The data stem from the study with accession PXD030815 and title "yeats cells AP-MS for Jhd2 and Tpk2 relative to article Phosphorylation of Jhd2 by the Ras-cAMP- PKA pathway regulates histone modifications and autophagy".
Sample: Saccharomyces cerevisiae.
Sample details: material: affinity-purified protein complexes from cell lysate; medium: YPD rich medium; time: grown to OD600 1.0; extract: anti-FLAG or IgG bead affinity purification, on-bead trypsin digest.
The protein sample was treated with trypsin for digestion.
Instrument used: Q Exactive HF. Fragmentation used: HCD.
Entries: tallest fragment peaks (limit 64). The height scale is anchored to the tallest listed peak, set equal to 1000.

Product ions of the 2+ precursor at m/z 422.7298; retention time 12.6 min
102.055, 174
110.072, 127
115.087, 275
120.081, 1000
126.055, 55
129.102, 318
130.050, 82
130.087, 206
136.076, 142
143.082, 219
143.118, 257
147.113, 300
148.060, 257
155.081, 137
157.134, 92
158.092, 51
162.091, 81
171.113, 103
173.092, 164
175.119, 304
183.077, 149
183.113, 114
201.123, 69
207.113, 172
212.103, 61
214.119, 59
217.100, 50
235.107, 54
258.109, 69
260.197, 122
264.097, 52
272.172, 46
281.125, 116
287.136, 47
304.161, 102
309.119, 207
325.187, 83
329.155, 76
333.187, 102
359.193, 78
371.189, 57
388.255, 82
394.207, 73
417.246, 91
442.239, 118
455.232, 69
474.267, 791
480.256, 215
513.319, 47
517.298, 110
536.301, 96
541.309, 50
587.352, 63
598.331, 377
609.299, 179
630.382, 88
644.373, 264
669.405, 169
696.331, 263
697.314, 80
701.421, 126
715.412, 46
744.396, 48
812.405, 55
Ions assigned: 102.055 a1, 158.092 y1-NH3, 173.092 a2, 175.119 y1, 183.077 b2-H2O, 258.109 b3, 287.136 y2-NH3, 304.161 y2, 371.189 b4, 417.246 y3, 474.267 y4, 587.352 y5, 644.373 y6, 715.412 y7
Proposed peptide: EAGLGLER
Confidence: 99%
Calculated mass: 843.4450 Da
Intensity explained: 24%
Protein match: Clathrin heavy chain (CHC1, P22137)
Residues: 1310-1317
Protein's organism: Saccharomyces cerevisiae
Neutral mass: 843.445 Da
Peptide ends: one end was not made by the enzyme
Residues the ladder does not order: none